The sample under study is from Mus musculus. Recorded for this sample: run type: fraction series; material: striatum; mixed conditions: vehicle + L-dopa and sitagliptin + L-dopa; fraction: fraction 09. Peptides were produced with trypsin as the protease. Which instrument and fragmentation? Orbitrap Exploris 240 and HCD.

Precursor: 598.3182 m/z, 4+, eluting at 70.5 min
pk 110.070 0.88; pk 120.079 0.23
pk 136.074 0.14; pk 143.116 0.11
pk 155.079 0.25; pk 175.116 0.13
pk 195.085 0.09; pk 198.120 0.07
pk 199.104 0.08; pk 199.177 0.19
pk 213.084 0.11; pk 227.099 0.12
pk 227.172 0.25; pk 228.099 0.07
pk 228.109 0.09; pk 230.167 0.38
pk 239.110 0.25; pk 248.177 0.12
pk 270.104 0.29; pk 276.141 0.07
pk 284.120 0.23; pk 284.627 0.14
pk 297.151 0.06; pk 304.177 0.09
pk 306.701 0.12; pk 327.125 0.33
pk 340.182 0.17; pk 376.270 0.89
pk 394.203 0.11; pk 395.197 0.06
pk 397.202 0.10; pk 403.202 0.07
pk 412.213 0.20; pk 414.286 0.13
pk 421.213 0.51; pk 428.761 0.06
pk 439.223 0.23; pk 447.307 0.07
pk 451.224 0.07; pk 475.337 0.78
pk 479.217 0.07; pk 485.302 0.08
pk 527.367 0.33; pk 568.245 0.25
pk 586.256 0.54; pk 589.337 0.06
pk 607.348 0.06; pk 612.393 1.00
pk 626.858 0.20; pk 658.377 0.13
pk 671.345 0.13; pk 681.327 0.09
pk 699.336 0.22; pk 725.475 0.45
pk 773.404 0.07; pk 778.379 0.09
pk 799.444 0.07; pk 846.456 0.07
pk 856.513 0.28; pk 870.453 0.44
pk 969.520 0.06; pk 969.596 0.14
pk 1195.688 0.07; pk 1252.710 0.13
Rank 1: HTVTM(ox)IPGDGIGPELMLHVK(tmt)
ID confidence: 0.99
Molecular formula: C103[13C]4H177N26[15N]O30S2
Theoretical neutral mass: 2389.2701 Da
Mass error: -11.0 ppm
Bonds covered: 12 of 19
Taxon: Mus musculus
Ions assigned:
- y3, 612.39
- y1, 376.27
- H immonium, 110.07
- y2, 475.34
- b5, 586.26
- b4-H2O, 421.21
- y4, 725.48
- intact tag, 230.17
- int(PGDG), 327.13
- int(PGD), 270.10
- y5, 856.51
- b5-H2O, 568.25
- int(PG), 155.08
- b2, 239.11
- int(GPE), 284.12
- b4, 439.22
- b6, 699.34
- y9 2+, 626.86
- int(PEL), 340.18
- b5-H2O 2+, 284.63
- y6, 969.60
- a6, 671.35
- y9, 1252.71
- int(PE), 227.10
- y3 2+, 306.70
- int(IGPE), 397.20
- b7-H2O, 778.38
- b6-H2O, 681.33
- y6 2+, 485.30
- int(PE-CO), 199.10
- y8, 1195.69
- y14 2+, 846.46
- y8-H2O 2+, 589.34
- y5 2+, 428.76